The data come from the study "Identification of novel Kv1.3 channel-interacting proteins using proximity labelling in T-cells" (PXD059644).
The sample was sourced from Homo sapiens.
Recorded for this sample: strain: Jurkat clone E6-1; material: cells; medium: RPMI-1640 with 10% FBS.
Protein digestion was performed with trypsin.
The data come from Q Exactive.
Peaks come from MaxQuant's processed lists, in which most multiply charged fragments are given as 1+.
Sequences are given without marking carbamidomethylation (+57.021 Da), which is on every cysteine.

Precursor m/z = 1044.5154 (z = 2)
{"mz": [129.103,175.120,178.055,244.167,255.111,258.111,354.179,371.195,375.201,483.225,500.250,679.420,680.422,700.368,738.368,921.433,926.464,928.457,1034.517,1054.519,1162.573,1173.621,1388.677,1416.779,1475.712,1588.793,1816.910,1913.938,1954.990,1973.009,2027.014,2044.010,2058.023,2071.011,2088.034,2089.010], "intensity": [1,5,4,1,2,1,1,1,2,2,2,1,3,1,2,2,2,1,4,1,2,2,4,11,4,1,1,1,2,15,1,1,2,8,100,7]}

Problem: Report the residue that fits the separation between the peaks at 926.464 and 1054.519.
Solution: Between the peaks lies a gap of 128.055, matching glutamine (Q), for which the residue mass is 128.059.

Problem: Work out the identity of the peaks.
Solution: {"y1": 175.120, "b2-NH3": 255.111, "b3-NH3": 354.179, "int EQL": 371.195, "y3": 375.201, "b4-NH3": 483.225, "b4": 500.250, "b6": 700.368, "y9": 921.433, "b8": 926.464, "y10": 1034.517, "b9": 1054.519, "y11": 1162.573, "y13": 1388.677, "y14": 1475.712, "y15": 1588.793, "y17": 1816.910, "b18": 1913.938, "y18-H2O": 1954.990, "y18": 1973.009, "precursor": 2088.034}

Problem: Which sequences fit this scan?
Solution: DRVEISPEQLSAASTEAER - 99%

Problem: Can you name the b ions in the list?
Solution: b4, b6, b8, b9 and b18.